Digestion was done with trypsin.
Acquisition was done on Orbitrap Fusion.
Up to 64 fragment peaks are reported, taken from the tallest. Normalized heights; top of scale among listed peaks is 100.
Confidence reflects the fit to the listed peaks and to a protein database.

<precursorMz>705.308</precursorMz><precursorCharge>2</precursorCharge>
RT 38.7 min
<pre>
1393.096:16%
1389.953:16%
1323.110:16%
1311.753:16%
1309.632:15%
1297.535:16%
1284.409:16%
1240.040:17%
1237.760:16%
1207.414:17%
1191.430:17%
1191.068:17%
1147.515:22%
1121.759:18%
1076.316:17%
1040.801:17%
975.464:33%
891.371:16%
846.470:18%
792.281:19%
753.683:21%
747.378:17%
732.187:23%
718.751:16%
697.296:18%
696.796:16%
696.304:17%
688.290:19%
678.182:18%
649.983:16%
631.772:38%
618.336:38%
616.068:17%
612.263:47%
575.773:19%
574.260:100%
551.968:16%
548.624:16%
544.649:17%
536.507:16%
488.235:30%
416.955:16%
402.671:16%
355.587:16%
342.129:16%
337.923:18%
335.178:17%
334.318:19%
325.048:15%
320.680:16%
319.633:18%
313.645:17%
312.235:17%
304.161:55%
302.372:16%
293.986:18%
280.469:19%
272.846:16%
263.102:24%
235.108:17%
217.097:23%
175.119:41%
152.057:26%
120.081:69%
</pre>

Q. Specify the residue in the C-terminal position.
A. Arginine (R)

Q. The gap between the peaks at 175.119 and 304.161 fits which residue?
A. The observed gap, 129.042, agrees with the residue mass of glutamate (E), 129.043.

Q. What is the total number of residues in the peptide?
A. The peptide is 11 residues long.

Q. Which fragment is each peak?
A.
175.119: y1
304.161: y2
618.336: y4
747.378: y5
975.464: y7
488.235: y7²⁺
1147.515: y9
574.260: y9²⁺
631.772: y10²⁺
263.102: b2
792.281: b7
235.108: a2
696.304: prec-H2O²⁺
696.796: prec-NH3²⁺
120.081: immonium F
697.296: prec-NH3²⁺ 13C

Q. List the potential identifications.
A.
#1 FDGDNNEWKER, probability 0.99

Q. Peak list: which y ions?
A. y1, y2, y4, y5, y7, y9 and y10.

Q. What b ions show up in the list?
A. b2 and b7.

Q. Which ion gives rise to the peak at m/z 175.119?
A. Assignment for m/z 175.119: y1, i.e. the last residue (R), charge 1+.

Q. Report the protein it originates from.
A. RanBD1 domain-containing protein (CHLRE_09g394450v5, A0A2K3DD98), residues 103 to 113.